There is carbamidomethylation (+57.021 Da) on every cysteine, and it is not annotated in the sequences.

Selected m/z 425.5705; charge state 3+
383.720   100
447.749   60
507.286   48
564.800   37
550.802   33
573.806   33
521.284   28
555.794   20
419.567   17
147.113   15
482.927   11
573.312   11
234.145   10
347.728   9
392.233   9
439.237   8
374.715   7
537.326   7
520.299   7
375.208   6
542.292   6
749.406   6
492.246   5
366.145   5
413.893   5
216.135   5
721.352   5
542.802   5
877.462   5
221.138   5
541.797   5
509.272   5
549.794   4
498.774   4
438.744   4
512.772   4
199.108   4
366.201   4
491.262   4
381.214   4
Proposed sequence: QRRLPDQFSK (very strong)
Chemical formula: C55H91N19O16
Precursor error: +0.4 ppm
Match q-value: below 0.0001
Neutral mass: 1273.690 Da
Order taken from the database: Q1-R3, P5-D6
Annotation: {"147.11": "y1 +K", "234.15": "y2 +S", "381.21": "y3 +F", "509.27": "y4 +Q", "721.35": "y6 +PD", "221.14": "b3++ +QRR", "383.72": "b6++ +LPD", "447.75": "b7++ +Q", "521.28": "b8++ +F", "564.80": "b9++ +S", "216.14": "y2-H2O", "491.26": "y4-H2O", "492.25": "y4-NH3", "537.33": "b4-NH3", "749.41": "b6-NH3", "374.72": "b6-H2O++", "375.21": "b6-NH3++", "877.46": "b7-NH3", "438.74": "b7-H2O++", "439.24": "b7-NH3++", "512.77": "b8-NH3++", "555.79": "b9-H2O++", "419.57": "parent-H2O+++"}

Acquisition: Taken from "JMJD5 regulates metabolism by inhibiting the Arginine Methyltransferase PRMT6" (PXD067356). Organisms in this study: Homo sapiens and Mus musculus. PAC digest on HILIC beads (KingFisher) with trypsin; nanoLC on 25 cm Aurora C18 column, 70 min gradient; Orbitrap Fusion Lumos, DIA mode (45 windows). Experimental condition: genotype: JMJD5 wild type. Protein digestion was performed with trypsin. How were the spectra acquired? On Orbitrap Fusion Lumos, using HCD.